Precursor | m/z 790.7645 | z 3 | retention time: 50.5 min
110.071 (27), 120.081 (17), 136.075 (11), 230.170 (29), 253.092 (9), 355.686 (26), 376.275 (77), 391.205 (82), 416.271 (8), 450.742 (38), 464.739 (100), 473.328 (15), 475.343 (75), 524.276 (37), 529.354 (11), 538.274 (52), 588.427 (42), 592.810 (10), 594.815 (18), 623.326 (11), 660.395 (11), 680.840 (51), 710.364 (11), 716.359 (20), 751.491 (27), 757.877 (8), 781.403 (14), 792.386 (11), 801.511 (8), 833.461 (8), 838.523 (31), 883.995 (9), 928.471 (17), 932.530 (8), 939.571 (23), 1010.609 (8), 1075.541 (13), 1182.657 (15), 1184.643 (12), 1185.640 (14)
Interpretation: [TMT6plex]-EVHDAFFLGDATSYIVK[TMT6plex]
Estimated probability: 99%
PTMs: a TMT 6/10/11-plex tag on the N-terminus and a TMT 6/10/11-plex tag on K17 | Calculated mass: 2369.2673 Da | Mass error: +1.8 ppm | Cleavages seen: 13 of 16 | Organism: Oceanidesulfovibrio marinus | Precursor neutral mass: 2369.272 Da | Stretches of unproven order: E1-D4
Marked peaks:
H immonium 110.071
F immonium 120.081
Y immonium 136.075
cleaved tag 230.170
internal HD 253.092
b(4)(2+) 355.686
y(1) 376.275
b(5)(2+) 391.205
b(6)(2+) 464.739
y(2) 475.343
b(7)(2+) 538.274
y(3) 588.427
b(8)(2+) 594.815
b(9)(2+) 623.326
b(10)(2+) 680.840
b(4) 710.364
b(11)(2+) 716.359
y(4) 751.491
b(12)-18(2+) 757.877
b(5) 781.403
y(5) 838.523
b(6) 928.471
y(6) 939.571
y(7) 1010.609
b(7) 1075.541
y(9) 1182.657
prec(2+) 1185.640

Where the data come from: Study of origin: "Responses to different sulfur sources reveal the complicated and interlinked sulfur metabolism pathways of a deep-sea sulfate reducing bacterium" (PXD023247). The biological source of the sample is Oceanidesulfovibrio marinus. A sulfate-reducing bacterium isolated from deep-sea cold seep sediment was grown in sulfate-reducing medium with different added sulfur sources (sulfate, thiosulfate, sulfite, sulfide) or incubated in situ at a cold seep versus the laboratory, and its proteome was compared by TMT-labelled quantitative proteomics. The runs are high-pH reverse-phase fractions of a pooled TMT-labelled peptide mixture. Sample conditions: run type: fraction series; strain: CS1; material: cells. Enzymatic digestion was performed using trypsin. Acquisition: HCD on Q Exactive Plus.